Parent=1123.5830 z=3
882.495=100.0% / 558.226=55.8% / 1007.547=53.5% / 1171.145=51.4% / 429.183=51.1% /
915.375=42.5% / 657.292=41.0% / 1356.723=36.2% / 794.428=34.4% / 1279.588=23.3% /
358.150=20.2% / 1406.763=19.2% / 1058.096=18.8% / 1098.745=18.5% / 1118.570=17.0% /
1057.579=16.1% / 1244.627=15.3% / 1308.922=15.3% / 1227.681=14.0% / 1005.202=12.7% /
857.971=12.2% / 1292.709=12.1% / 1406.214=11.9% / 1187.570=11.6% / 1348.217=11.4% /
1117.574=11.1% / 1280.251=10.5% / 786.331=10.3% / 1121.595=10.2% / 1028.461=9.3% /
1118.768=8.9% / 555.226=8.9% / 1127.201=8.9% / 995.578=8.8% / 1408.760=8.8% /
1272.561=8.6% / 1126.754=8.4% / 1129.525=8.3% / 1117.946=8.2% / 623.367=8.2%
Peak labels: 882.495 (y7+), 995.578 (y8+), 623.367 (y10++), 857.971 (y14++), 1007.547 (y17++), 1121.595 (y19++), 1171.145 (y20++), 1227.681 (y21++), 1356.723 (y23++), 358.150 (b3+), 429.183 (b4+), 558.226 (b5+), 657.292 (b6+), 786.331 (b7+), 915.375 (b8+), 1028.461 (b9+), 1187.570 (b21++), 1406.214 (b25++), 1348.217 (y23-NH3++), 1117.574 (precursor-H2O+++)
Top candidate: C(+39.99)TIAEVEEIVEVGELKPDEIHIPNIFVHR
Confidence: medium, 70%
Next best: something unlisted (very low, 30%)
Precursor neutral mass: 3367.727 Da

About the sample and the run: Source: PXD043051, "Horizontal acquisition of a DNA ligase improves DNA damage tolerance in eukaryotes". Material from Adineta vaga was analysed. Recorded for this sample: material: whole animal soluble protein extract. The proteins were cleaved with trypsin. Run on timsTOF Pro.